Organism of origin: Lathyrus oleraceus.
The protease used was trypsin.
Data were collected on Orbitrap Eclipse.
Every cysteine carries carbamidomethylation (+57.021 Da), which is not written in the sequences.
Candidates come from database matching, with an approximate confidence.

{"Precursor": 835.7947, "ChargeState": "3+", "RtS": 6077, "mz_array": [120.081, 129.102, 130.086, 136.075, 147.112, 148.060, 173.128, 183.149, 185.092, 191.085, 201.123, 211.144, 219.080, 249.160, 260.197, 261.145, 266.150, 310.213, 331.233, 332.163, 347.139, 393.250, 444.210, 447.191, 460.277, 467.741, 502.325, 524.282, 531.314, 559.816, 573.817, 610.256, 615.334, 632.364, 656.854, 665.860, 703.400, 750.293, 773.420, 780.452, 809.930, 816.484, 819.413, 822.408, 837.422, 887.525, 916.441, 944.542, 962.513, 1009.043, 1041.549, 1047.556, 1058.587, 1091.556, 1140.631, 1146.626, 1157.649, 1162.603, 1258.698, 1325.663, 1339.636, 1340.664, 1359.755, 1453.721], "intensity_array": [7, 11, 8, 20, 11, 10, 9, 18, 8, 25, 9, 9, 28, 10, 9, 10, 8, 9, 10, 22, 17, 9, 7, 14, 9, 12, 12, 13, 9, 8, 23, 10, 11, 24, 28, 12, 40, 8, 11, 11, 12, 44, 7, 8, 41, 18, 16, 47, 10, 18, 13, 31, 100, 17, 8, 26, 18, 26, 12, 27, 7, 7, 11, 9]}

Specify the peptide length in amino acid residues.
Its length is 24 residues.

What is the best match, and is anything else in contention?
M(ox)ALDYKVPIVTTVNGALATAEAIK, probability 99%

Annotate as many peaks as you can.
y1 147.112, y2 260.197, y3 331.233, y4 460.277, y5 531.314, y6 632.364, y7 703.400, y8 816.484, y9 887.525, y10 944.542, y11 1058.587, y12 1157.649, y13 1258.698, y14 1359.755, b2 219.080, b3 332.163, b4 447.191, b5 610.256, b7 837.422, b8(2+) 467.741, b9 1047.556, b9(2+) 524.282, b10 1146.626, b10(2+) 573.817, b15(2+) 809.930, y1-18 129.102, y1-17 130.086, y6-17 615.334, y11-17 1041.549, y12-17 1140.631, b7-64 773.420, b7-18 819.413, b12-18(2+) 665.860, a2 191.085, int. VT-28 173.128, int. PI-28 183.149, int. VT 201.123, int. PI 211.144, int. VPI 310.213, imm. Y 136.075

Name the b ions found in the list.
b2, b3, b4, b5, b7, b8, b9, b10 and b15.

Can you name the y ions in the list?
y1, y2, y3, y4, y5, y6, y7, y8, y9, y10, y11, y12, y13 and y14.

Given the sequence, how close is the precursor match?
That is an error of +2.5 ppm, since the calculated m/z is 835.7926.